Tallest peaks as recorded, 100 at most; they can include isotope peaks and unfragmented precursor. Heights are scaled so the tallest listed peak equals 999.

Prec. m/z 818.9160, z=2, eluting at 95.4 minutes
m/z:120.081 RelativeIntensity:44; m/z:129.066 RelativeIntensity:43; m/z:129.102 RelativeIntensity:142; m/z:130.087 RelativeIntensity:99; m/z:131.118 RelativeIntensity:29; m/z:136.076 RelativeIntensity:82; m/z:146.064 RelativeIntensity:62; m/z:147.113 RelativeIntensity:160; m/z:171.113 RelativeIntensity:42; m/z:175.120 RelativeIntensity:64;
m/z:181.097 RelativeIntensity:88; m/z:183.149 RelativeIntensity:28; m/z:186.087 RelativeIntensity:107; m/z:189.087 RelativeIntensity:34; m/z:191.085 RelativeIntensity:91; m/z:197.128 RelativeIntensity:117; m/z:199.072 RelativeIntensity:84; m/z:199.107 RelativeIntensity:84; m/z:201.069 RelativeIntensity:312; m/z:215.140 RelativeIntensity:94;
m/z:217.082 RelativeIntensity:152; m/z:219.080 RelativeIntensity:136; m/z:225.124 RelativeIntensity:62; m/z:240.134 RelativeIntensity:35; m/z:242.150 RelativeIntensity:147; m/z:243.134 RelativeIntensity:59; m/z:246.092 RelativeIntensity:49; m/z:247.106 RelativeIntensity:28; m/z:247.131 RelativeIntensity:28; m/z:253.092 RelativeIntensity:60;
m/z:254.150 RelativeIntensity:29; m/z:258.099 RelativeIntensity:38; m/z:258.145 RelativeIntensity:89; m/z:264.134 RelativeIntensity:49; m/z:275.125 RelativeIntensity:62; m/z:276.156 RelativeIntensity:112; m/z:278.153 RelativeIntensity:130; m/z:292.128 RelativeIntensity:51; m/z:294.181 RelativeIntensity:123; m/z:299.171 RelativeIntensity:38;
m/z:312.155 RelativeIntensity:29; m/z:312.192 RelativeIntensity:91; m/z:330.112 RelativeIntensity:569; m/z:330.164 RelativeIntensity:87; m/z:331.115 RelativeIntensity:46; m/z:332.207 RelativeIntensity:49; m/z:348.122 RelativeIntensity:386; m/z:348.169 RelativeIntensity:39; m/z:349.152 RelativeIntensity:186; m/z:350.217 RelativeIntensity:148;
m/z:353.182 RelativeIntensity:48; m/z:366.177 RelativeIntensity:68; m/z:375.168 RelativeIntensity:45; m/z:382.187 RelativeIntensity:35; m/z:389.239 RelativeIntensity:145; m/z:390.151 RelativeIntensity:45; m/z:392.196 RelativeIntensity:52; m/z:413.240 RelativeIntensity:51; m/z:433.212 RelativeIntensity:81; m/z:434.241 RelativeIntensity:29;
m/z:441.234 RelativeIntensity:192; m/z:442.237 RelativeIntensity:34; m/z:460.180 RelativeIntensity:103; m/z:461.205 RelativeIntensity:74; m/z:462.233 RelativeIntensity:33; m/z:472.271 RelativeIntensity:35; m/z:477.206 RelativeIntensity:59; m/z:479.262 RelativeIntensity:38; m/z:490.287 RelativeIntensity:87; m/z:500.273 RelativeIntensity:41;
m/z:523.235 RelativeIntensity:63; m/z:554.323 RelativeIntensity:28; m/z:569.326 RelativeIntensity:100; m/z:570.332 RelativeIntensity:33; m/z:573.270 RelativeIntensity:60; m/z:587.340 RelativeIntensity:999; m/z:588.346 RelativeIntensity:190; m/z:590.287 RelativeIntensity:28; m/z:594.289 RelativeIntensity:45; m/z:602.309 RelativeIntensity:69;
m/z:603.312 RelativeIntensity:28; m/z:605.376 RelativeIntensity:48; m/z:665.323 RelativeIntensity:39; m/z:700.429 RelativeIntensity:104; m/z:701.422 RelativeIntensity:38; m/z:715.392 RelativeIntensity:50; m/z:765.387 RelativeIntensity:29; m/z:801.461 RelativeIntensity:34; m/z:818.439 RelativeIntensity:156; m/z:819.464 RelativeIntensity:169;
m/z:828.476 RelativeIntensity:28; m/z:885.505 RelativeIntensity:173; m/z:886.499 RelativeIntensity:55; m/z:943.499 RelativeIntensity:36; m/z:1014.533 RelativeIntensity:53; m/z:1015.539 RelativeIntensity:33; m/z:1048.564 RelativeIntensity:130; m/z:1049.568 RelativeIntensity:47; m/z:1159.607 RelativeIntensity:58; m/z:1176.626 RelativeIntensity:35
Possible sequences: {"MSEIQYGQIPTLEK": "99%"}
Organism: Proteus mirabilis
Precursor neutral mass: 1635.817 Da
Identified fragments: 147.113 (y(1)) | 276.156 (y(2)) | 389.239 (y(3)) | 490.287 (y(4)) | 587.340 (y(5)) | 700.429 (y(6)) | 828.476 (y(7)) | 885.505 (y(8)) | 1048.564 (y(9)) | 1176.626 (y(10)) | 219.080 (b(2)) | 348.122 (b(3)) | 461.205 (b(4)) | 129.102 (y(1)-H2O) | 130.087 (y(1)-NH3) | 258.145 (y(2)-H2O) | 569.326 (y(5)-H2O) | 1159.607 (y(10)-NH3) | 201.069 (b(2)-H2O) | 330.112 (b(3)-H2O) | 191.085 (a(2)) | 433.212 (a(4)) | 171.113 (PT-CO internal) | 181.097 (PT-H2O internal) | 186.087 (GQ internal) | 189.087 (SE-CO internal) | 197.128 (TL-H2O internal) | 199.072 (SE-H2O internal) | 199.107 (PT internal) | 215.140 (TL internal) | 217.082 (SE internal) | 225.124 (EI-H2O internal) | 242.150 (IQ internal) | 243.134 (EI internal) | 264.134 (QY-CO internal) | 292.128 (QY internal) | 294.181 (IPT-H2O internal) | 299.171 (GQI internal) | 312.155 (SEI-H2O internal) | 312.192 (IPT internal) | 330.164 (SEI internal) | 349.152 (QYG internal) | 441.234 (PTLE internal) | 462.233 (IQYG internal) | 477.206 (QYGQ internal) | 136.076 (Y immonium) | 331.115 (b(3)-H2O 13C) | 442.237 (PTLE internal 13C) | 570.332 (y(5)-H2O 13C) | 588.346 (y(5) 13C) | 1049.568 (y(9) 13C)
Probable co-eluting peptide: LVHHDIIDAVMNMK, 2+, precursor 818.42. Ions: 278.153 (y(2)) | 350.217 (b(3)) | 392.196 (y(3)) | 523.235 (y(4)) | 715.392 (b(6)) | 943.499 (b(8)) | 1014.533 (b(9))

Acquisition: The study covers Candida albicans and Proteus mirabilis HI4320. Sample details: strain: HI4320; medium: KBM cell culture medium; treatment: none (unconditioned medium); time: 5 h. The sample was digested using trypsin. Mass spectrometer used: Q Exactive HF.